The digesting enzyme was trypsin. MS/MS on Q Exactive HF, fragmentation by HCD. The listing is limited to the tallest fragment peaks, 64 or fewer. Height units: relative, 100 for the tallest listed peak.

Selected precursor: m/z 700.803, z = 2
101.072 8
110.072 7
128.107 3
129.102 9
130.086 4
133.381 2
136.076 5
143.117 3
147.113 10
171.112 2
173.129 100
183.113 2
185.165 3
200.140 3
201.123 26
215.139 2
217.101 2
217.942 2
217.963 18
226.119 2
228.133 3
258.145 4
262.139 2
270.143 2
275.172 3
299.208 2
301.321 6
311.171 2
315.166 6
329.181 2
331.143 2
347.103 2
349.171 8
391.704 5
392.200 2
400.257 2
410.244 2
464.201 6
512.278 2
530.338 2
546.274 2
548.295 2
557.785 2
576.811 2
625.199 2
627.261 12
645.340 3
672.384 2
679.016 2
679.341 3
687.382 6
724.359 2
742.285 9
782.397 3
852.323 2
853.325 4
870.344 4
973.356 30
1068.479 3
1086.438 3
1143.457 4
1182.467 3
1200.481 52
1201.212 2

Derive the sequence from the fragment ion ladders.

The neutral mass calculated from the precursor m/z 700.803 and charge 2+ is 1399.591 Da.

The y series goes from the C-terminus, and its starting value is water plus a proton (19.018):
y1 147.113: +128.095 = K
y2 262.139: +115.026 = D
y3 349.171: +87.032 = S
y4 464.201: +115.030 = D
y5 627.261: +163.060 = Y
y6 742.285: +115.024 = D
y7 870.344: +128.059 = Q
y8 973.356: +103.012 = C
y9 1086.438: +113.082 = L/I
y10 1143.457: +57.019 = G
y11 1200.481: +57.024 = G
Final y -> MH+: 200.12 = a mass that would fit L/I + S, or T + V

b ladder as read from the N-terminus, with a proton (1.007) as the base:
b2 201.123: +200.116 = a mass that would fit L/I + S, or T + V
b3 258.145: +57.022 = G
b4 315.166: +57.021 = G

Partial sequence: [200.116]GGLCQDYDSDK. Leu and Ile weigh the same, so both are written L.

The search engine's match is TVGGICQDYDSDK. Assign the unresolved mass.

200.116 Da is TV, whose residues add up to 200.116.
The whole peptide comes to 1399.593 Da, against 1399.591 measured.

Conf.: almost certain
Peak annotations:
101.072  immonium Q
129.102  y1-H2O
130.086  y1-NH3
136.076  immonium Y
143.117  internal GI-CO
147.113  y1
171.112  internal GI
173.129  a2
183.113  b2-H2O
201.123  b2
217.101  internal IC
228.133  internal GGI
258.145  b3
262.139  y2
315.166  b4
331.143  internal GGIC
347.103  internal CQD
349.171  y3
410.244  b5-H2O
464.201  y4
627.261  y5
742.285  y6
853.325  y7-NH3
870.344  y7
973.356  y8
1086.438  y9
1143.457  y10
1182.467  y11-H2O
1200.481  y11